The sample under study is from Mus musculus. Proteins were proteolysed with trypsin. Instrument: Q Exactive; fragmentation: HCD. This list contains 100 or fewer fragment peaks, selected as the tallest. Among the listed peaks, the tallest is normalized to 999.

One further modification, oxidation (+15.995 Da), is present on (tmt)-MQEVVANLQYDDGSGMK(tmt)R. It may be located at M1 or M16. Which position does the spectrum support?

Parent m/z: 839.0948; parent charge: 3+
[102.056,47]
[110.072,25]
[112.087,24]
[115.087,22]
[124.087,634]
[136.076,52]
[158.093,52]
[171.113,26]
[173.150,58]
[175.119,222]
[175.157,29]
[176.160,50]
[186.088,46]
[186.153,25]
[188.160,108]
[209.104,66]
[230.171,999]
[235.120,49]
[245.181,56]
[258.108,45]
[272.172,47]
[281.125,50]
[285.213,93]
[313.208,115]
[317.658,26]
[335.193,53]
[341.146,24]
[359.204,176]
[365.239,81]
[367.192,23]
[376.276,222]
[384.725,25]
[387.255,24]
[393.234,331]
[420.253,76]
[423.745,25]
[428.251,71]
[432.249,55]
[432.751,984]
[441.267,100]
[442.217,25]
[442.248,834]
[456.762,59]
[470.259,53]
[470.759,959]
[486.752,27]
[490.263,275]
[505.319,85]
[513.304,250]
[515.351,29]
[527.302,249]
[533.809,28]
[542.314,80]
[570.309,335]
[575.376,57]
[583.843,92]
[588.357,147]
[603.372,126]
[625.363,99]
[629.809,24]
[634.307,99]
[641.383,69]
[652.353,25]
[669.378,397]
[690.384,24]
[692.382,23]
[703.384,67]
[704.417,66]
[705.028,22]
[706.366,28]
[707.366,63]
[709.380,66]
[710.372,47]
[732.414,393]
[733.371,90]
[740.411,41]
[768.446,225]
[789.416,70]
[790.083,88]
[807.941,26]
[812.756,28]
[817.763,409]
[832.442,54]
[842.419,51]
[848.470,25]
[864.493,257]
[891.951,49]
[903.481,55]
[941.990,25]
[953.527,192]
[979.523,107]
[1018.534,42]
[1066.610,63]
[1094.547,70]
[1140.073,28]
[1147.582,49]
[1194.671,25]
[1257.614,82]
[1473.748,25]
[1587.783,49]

M1 is the modified position, so the peptide reads (tmt)-M(ox)QEVVANLQYDDGSGMK(tmt)R. M1 accounts for y6++ at 432.751, y7++ at 490.263 and y6+ at 864.493, which M16 cannot do.

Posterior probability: 99%
Ions assigned: 102.056 = immonium E, 112.087 = immonium R-NH3, 136.076 = immonium Y, 158.093 = y1-NH3+, 175.119 = y1+, 230.171 = intact tag, 423.745 = y6-H2O++, 432.751 = y6++, 441.267 = b2-CH4SO+, 490.263 = y7++, 515.351 = y2-NH3+, 570.309 = b3-CH4SO+, 634.307 = b3+, 669.378 = b4-CH4SO+, 733.371 = b4+, 768.446 = b5-CH4SO+, 817.763 = precursor-CH4SO+++, 832.442 = b5+, 842.419 = y13++, 864.493 = y6+, 891.951 = y14++, 903.481 = b6+, 953.527 = b7-CH4SO+, 979.523 = y7+, 1066.610 = b8-CH4SO+, 1094.547 = y8+, 1194.671 = b9-CH4SO+, 1257.614 = y9+, 1587.783 = b12-CH4SO+